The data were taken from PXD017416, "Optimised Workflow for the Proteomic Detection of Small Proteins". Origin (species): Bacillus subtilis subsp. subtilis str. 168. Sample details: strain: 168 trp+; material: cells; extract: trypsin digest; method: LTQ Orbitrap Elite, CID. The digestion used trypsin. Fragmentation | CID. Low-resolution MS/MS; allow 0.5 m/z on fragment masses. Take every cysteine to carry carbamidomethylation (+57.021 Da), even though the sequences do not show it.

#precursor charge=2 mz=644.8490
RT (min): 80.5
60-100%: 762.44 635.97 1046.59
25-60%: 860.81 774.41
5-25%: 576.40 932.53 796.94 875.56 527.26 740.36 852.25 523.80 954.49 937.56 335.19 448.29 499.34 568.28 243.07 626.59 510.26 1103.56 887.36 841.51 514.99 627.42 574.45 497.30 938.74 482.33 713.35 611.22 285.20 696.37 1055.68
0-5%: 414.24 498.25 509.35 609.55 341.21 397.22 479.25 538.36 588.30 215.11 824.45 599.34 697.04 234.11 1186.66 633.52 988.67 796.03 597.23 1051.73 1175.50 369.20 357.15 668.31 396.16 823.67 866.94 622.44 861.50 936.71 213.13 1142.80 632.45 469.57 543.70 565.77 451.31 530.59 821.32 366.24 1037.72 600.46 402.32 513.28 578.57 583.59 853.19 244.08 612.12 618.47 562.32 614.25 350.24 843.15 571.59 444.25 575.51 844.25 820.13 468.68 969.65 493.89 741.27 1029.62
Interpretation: IENGIWQITSK, 99%
Mods: none | Formula: C58H93N15O18 | Error: +0.9 ppm | Intensity explained: 57% | Cleavages seen: 8 of 10 | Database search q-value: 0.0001 | From protein: Manganese transport system membrane protein MntC (mntC, O35024) | Location: 348-358 | Protein's organism: Bacillus subtilis
Fragment assignments: 234.11 [y2] | 335.19 [y3] | 448.29 [y4] | 576.40 [y5] | 762.44 [y6] | 875.56 [y7] | 932.53 [y8] | 1046.59 [y9] | 523.80 [y9++] | 243.07 [b2] | 357.15 [b3] | 414.24 [b4] | 527.26 [b5] | 713.35 [b6] | 841.51 [b7] | 954.49 [b8] | 1055.68 [b9] | 396.16 [b4-H2O] | 397.22 [b4-NH3] | 509.35 [b5-H2O] | 510.26 [b5-NH3] | 696.37 [b6-NH3] | 824.45 [b7-NH3] | 937.56 [b8-NH3] | 215.11 [a2] | 499.34 [a5] | 635.97 [parent-H2O++] | 938.74 [b8-NH3 isotope]